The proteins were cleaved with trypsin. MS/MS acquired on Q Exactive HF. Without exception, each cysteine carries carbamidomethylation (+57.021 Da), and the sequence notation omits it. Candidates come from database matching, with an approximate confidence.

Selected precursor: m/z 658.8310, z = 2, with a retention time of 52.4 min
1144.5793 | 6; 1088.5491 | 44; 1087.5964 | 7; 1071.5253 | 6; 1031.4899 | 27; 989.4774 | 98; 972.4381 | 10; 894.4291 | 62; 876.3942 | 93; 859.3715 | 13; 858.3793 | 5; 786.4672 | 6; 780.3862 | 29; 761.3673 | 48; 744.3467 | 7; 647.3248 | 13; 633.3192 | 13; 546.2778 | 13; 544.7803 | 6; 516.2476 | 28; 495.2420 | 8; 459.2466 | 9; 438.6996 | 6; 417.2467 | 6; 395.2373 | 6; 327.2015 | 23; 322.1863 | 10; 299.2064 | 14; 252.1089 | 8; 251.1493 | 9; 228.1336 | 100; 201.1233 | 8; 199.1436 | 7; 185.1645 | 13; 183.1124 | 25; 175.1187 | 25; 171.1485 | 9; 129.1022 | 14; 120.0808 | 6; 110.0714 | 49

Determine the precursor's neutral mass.
Applying (m/z − 1.00728) × 2 yields 1315.647 Da.

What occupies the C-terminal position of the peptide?
Arginine, written R.

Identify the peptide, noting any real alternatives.
ATLHNFSEIER
Match probability: 99%

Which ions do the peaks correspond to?
- 175.1187: y1 +R
- 417.2467: y3 +IE
- 633.3192: y5 +SE
- 780.3862: y6 +F
- 894.4291: y7 +N
- 1031.4899: y8 +H
- 516.2476: y8^2
- 1144.5793: y9 +L
- 110.0714: H immonium
- 120.0808: F immonium